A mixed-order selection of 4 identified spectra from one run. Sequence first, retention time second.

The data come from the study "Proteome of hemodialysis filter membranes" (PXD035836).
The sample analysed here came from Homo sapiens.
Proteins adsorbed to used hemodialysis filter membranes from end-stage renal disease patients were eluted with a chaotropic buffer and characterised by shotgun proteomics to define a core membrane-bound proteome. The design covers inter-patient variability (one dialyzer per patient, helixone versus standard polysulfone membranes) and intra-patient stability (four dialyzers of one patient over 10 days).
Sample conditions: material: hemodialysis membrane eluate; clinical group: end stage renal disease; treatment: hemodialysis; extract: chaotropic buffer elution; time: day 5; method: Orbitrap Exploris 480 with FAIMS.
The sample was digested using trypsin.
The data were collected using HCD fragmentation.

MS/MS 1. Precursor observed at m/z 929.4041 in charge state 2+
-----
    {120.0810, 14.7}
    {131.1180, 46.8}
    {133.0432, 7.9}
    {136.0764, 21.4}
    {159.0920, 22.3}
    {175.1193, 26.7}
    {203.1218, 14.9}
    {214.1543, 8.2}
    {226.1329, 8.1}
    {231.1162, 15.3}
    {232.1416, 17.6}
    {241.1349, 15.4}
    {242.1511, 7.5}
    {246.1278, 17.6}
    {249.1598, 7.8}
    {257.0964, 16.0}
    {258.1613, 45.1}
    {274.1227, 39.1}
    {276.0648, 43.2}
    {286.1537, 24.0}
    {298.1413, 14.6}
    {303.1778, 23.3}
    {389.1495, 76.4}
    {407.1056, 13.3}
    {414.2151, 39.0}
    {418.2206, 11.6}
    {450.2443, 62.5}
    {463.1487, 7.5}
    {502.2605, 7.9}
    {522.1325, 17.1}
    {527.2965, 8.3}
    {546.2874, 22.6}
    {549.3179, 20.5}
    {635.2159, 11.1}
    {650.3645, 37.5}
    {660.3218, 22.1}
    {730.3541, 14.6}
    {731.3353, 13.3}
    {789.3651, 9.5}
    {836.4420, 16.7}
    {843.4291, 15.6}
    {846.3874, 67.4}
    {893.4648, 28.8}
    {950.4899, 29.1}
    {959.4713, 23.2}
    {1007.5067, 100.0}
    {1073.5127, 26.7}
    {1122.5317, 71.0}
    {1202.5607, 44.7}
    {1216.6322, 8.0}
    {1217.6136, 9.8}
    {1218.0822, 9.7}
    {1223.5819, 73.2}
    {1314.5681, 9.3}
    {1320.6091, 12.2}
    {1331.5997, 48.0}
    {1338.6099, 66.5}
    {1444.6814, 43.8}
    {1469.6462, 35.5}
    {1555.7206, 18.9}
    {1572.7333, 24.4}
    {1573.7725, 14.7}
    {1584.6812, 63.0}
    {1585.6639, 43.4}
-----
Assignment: LC[Carbamidomethyl]DMDTDGGGWTVFQR [0.99]
Fragment ions:
-----
    {120.0810, 14.7} (imm F)
    {131.1180, 46.8} (unassigned)
    {133.0432, 7.9} (imm C(cam))
    {136.0764, 21.4} (unassigned)
    {159.0920, 22.3} (imm W)
    {175.1193, 26.7} (y(1))
    {203.1218, 14.9} (unassigned)
    {214.1543, 8.2} (unassigned)
    {226.1329, 8.1} (unassigned)
    {231.1162, 15.3} (unassigned)
    {232.1416, 17.6} (unassigned)
    {241.1349, 15.4} (unassigned)
    {242.1511, 7.5} (unassigned)
    {246.1278, 17.6} (a(2))
    {249.1598, 7.8} (unassigned)
    {257.0964, 16.0} (unassigned)
    {258.1613, 45.1} (unassigned)
    {274.1227, 39.1} (b(2))
    {276.0648, 43.2} (int C[Carbamidomethyl]D)
    {286.1537, 24.0} (y(2)-NH3)
    {298.1413, 14.6} (unassigned)
    {303.1778, 23.3} (y(2))
    {389.1495, 76.4} (b(3))
    {407.1056, 13.3} (int C[Carbamidomethyl]DM)
    {414.2151, 39.0} (unassigned)
    {418.2206, 11.6} (unassigned)
    {450.2443, 62.5} (y(3))
    {463.1487, 7.5} (int DMDT)
    {502.2605, 7.9} (unassigned)
    {522.1325, 17.1} (int C[Carbamidomethyl]DMD)
    {527.2965, 8.3} (unassigned)
    {546.2874, 22.6} (unassigned)
    {549.3179, 20.5} (y(4))
    {635.2159, 11.1} (b(5))
    {650.3645, 37.5} (y(5))
    {660.3218, 22.1} (unassigned)
    {730.3541, 14.6} (unassigned)
    {731.3353, 13.3} (unassigned)
    {789.3651, 9.5} (unassigned)
    {836.4420, 16.7} (y(6))
    {843.4291, 15.6} (unassigned)
    {846.3874, 67.4} (unassigned)
    {893.4648, 28.8} (y(7))
    {950.4899, 29.1} (y(8))
    {959.4713, 23.2} (unassigned)
    {1007.5067, 100.0} (y(9))
    {1073.5127, 26.7} (unassigned)
    {1122.5317, 71.0} (y(10))
    {1202.5607, 44.7} (unassigned)
    {1216.6322, 8.0} (unassigned)
    {1217.6136, 9.8} (unassigned)
    {1218.0822, 9.7} (unassigned)
    {1223.5819, 73.2} (y(11))
    {1314.5681, 9.3} (unassigned)
    {1320.6091, 12.2} (y(12)-H2O)
    {1331.5997, 48.0} (unassigned)
    {1338.6099, 66.5} (y(12))
    {1444.6814, 43.8} (unassigned)
    {1469.6462, 35.5} (y(13))
    {1555.7206, 18.9} (unassigned)
    {1572.7333, 24.4} (unassigned)
    {1573.7725, 14.7} (unassigned)
    {1584.6812, 63.0} (y(14))
    {1585.6639, 43.4} (unassigned)
-----
tR = 76.2 min

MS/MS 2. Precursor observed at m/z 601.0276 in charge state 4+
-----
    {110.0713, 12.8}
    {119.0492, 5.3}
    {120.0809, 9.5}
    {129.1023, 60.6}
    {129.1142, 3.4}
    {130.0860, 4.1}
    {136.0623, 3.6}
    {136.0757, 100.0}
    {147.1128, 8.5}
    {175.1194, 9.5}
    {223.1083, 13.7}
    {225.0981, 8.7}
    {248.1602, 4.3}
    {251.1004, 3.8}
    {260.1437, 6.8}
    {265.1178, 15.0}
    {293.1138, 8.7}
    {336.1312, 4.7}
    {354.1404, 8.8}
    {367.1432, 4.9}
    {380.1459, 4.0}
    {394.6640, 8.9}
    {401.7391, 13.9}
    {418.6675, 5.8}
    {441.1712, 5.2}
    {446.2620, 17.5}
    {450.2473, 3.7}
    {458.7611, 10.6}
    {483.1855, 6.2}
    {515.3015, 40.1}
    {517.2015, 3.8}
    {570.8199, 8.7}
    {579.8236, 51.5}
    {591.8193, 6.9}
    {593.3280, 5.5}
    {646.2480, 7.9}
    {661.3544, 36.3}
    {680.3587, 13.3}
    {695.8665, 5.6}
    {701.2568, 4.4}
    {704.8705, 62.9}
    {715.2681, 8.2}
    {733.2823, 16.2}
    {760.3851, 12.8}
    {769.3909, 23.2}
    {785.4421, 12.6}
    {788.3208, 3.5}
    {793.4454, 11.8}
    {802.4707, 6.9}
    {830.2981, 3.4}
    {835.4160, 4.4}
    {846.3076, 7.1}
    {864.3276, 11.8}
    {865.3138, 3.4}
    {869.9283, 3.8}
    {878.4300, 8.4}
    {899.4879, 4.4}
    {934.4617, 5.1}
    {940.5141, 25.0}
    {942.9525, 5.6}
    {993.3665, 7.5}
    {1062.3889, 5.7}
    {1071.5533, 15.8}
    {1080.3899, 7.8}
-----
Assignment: YESHESMESYELNPFINRR [0.99]
Fragment ions:
-----
    {110.0713, 12.8} (imm H)
    {119.0492, 5.3} (unassigned)
    {120.0809, 9.5} (imm F)
    {129.1023, 60.6} (unassigned)
    {129.1142, 3.4} (imm R)
    {130.0860, 4.1} (unassigned)
    {136.0623, 3.6} (unassigned)
    {136.0757, 100.0} (imm Y)
    {147.1128, 8.5} (unassigned)
    {175.1194, 9.5} (y(1))
    {223.1083, 13.7} (unassigned)
    {225.0981, 8.7} (int SH)
    {248.1602, 4.3} (unassigned)
    {251.1004, 3.8} (unassigned)
    {260.1437, 6.8} (unassigned)
    {265.1178, 15.0} (a(2))
    {293.1138, 8.7} (b(2))
    {336.1312, 4.7} (int ESH-H2O)
    {354.1404, 8.8} (int ESH)
    {367.1432, 4.9} (b(6)++)
    {380.1459, 4.0} (b(3))
    {394.6640, 8.9} (unassigned)
    {401.7391, 13.9} (y(6)++)
    {418.6675, 5.8} (unassigned)
    {441.1712, 5.2} (int SHES)
    {446.2620, 17.5} (unassigned)
    {450.2473, 3.7} (y(7)-NH3++)
    {458.7611, 10.6} (y(7)++)
    {483.1855, 6.2} (int ESHE)
    {515.3015, 40.1} (y(8)++)
    {517.2015, 3.8} (b(4))
    {570.8199, 8.7} (y(9)-H2O++)
    {579.8236, 51.5} (y(9)++)
    {591.8193, 6.9} (unassigned)
    {593.3280, 5.5} (unassigned)
    {646.2480, 7.9} (b(5))
    {661.3544, 36.3} (y(10)++)
    {680.3587, 13.3} (unassigned)
    {695.8665, 5.6} (y(11)-H2O++)
    {701.2568, 4.4} (unassigned)
    {704.8705, 62.9} (y(11)++)
    {715.2681, 8.2} (b(6)-H2O)
    {733.2823, 16.2} (b(6))
    {760.3851, 12.8} (y(12)-H2O++)
    {769.3909, 23.2} (y(12)++)
    {785.4421, 12.6} (y(6)-NH3)
    {788.3208, 3.5} (unassigned)
    {793.4454, 11.8} (unassigned)
    {802.4707, 6.9} (y(6))
    {830.2981, 3.4} (unassigned)
    {835.4160, 4.4} (unassigned)
    {846.3076, 7.1} (b(7)-H2O)
    {864.3276, 11.8} (b(7))
    {865.3138, 3.4} (unassigned)
    {869.9283, 3.8} (unassigned)
    {878.4300, 8.4} (y(14)++)
    {899.4879, 4.4} (y(7)-NH3)
    {934.4617, 5.1} (unassigned)
    {940.5141, 25.0} (unassigned)
    {942.9525, 5.6} (y(15)++)
    {993.3665, 7.5} (b(8))
    {1062.3889, 5.7} (b(9)-H2O)
    {1071.5533, 15.8} (unassigned)
    {1080.3899, 7.8} (b(9))
-----
tR = 61.5 min

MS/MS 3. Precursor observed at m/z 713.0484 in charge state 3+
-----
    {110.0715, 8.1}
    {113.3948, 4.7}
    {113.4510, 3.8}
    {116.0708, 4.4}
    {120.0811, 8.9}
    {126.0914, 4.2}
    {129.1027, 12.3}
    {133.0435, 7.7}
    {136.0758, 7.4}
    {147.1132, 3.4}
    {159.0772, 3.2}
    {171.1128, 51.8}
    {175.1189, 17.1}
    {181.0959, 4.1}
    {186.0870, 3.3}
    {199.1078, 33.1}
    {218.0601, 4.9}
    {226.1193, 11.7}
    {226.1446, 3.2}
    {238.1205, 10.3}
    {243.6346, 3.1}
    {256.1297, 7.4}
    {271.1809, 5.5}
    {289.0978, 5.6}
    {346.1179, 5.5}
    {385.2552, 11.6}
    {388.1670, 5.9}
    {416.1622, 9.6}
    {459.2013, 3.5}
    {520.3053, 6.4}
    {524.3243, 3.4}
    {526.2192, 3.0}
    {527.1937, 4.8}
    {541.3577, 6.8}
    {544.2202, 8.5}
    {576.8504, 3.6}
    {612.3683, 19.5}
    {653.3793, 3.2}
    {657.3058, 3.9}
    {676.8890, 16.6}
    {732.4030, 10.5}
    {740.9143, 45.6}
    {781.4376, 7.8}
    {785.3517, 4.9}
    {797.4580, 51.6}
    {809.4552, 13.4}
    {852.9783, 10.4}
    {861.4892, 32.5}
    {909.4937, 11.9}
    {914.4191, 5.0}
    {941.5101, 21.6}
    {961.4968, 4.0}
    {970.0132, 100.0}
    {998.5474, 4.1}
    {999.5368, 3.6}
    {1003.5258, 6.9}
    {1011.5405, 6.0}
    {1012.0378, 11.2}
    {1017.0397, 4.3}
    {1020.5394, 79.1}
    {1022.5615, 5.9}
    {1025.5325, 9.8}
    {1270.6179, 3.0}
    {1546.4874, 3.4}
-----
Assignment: PTGC[Carbamidomethyl]QLQEALLQQERPIR [0.99]
Fragment ions:
-----
    {110.0715, 8.1} (unassigned)
    {113.3948, 4.7} (unassigned)
    {113.4510, 3.8} (unassigned)
    {116.0708, 4.4} (unassigned)
    {120.0811, 8.9} (unassigned)
    {126.0914, 4.2} (unassigned)
    {129.1027, 12.3} (unassigned)
    {133.0435, 7.7} (imm C(cam))
    {136.0758, 7.4} (unassigned)
    {147.1132, 3.4} (unassigned)
    {159.0772, 3.2} (int TG)
    {171.1128, 51.8} (a(2))
    {175.1189, 17.1} (y(1))
    {181.0959, 4.1} (b(2)-H2O)
    {186.0870, 3.3} (unassigned)
    {199.1078, 33.1} (b(2))
    {218.0601, 4.9} (int GC[Carbamidomethyl])
    {226.1193, 11.7} (unassigned)
    {226.1446, 3.2} (unassigned)
    {238.1205, 10.3} (b(3)-H2O)
    {243.6346, 3.1} (unassigned)
    {256.1297, 7.4} (b(3))
    {271.1809, 5.5} (y(4)++)
    {289.0978, 5.6} (int C[Carbamidomethyl]Q)
    {346.1179, 5.5} (int GC[Carbamidomethyl]Q)
    {385.2552, 11.6} (y(3))
    {388.1670, 5.9} (a(4))
    {416.1622, 9.6} (b(4))
    {459.2013, 3.5} (int GC[Carbamidomethyl]QL)
    {520.3053, 6.4} (y(8)++)
    {524.3243, 3.4} (y(4)-NH3)
    {526.2192, 3.0} (unassigned)
    {527.1937, 4.8} (b(5)-NH3)
    {541.3577, 6.8} (y(4))
    {544.2202, 8.5} (b(5))
    {576.8504, 3.6} (y(9)++)
    {612.3683, 19.5} (y(10)++)
    {653.3793, 3.2} (y(5)-NH3)
    {657.3058, 3.9} (b(6))
    {676.8890, 16.6} (y(11)++)
    {732.4030, 10.5} (y(12)-NH3++)
    {740.9143, 45.6} (y(12)++)
    {781.4376, 7.8} (y(6)-NH3)
    {785.3517, 4.9} (b(7))
    {797.4580, 51.6} (y(13)++)
    {809.4552, 13.4} (unassigned)
    {852.9783, 10.4} (y(14)-NH3++)
    {861.4892, 32.5} (y(14)++)
    {909.4937, 11.9} (y(7)-NH3)
    {914.4191, 5.0} (b(8))
    {941.5101, 21.6} (y(15)++)
    {961.4968, 4.0} (y(16)-NH3++)
    {970.0132, 100.0} (y(16)++)
    {998.5474, 4.1} (unassigned)
    {999.5368, 3.6} (unassigned)
    {1003.5258, 6.9} (unassigned)
    {1011.5405, 6.0} (y(17)-H2O++)
    {1012.0378, 11.2} (y(17)-NH3++)
    {1017.0397, 4.3} (unassigned)
    {1020.5394, 79.1} (y(17)++)
    {1022.5615, 5.9} (y(8)-NH3)
    {1025.5325, 9.8} (unassigned)
    {1270.6179, 3.0} (unassigned)
    {1546.4874, 3.4} (unassigned)
-----
tR = 81.0 min

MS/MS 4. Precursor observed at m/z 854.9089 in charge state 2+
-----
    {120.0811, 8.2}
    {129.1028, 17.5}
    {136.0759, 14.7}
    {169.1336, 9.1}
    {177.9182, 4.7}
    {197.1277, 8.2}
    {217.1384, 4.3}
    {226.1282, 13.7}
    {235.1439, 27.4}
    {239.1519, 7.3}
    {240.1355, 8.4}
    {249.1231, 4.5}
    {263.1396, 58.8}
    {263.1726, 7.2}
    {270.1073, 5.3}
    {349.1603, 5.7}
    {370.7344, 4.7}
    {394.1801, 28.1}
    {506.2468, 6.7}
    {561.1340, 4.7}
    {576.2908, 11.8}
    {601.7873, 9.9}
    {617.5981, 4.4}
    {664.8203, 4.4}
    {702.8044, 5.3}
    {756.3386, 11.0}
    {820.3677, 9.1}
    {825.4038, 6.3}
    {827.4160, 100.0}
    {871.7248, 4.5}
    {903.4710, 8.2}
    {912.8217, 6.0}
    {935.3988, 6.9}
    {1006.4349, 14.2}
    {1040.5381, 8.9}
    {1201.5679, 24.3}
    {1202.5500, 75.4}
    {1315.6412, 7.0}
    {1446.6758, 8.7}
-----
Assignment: YVMLPVADQ[Deamidated]DQC[Carbamidomethyl]IR [0.90]; YVMLPVADQDQ[Deamidated]C[Carbamidomethyl]IR [0.10]
Fragment ions, taking the likeliest candidate:
-----
    {120.0811, 8.2} (unassigned)
    {129.1028, 17.5} (unassigned)
    {136.0759, 14.7} (imm Y)
    {169.1336, 9.1} (int PV-CO)
    {177.9182, 4.7} (unassigned)
    {197.1277, 8.2} (int PV)
    {217.1384, 4.3} (unassigned)
    {226.1282, 13.7} (unassigned)
    {235.1439, 27.4} (a(2))
    {239.1519, 7.3} (unassigned)
    {240.1355, 8.4} (unassigned)
    {249.1231, 4.5} (unassigned)
    {263.1396, 58.8} (b(2))
    {263.1726, 7.2} (unassigned)
    {270.1073, 5.3} (unassigned)
    {349.1603, 5.7} (unassigned)
    {370.7344, 4.7} (unassigned)
    {394.1801, 28.1} (b(3))
    {506.2468, 6.7} (unassigned)
    {561.1340, 4.7} (unassigned)
    {576.2908, 11.8} (y(4))
    {601.7873, 9.9} (y(10)++)
    {617.5981, 4.4} (unassigned)
    {664.8203, 4.4} (unassigned)
    {702.8044, 5.3} (unassigned)
    {756.3386, 11.0} (unassigned)
    {820.3677, 9.1} (y(6))
    {825.4038, 6.3} (unassigned)
    {827.4160, 100.0} (unassigned)
    {871.7248, 4.5} (unassigned)
    {903.4710, 8.2} (unassigned)
    {912.8217, 6.0} (unassigned)
    {935.3988, 6.9} (y(7))
    {1006.4349, 14.2} (y(8))
    {1040.5381, 8.9} (unassigned)
    {1201.5679, 24.3} (unassigned)
    {1202.5500, 75.4} (y(10))
    {1315.6412, 7.0} (y(11))
    {1446.6758, 8.7} (y(12))
-----
tR = 66.4 min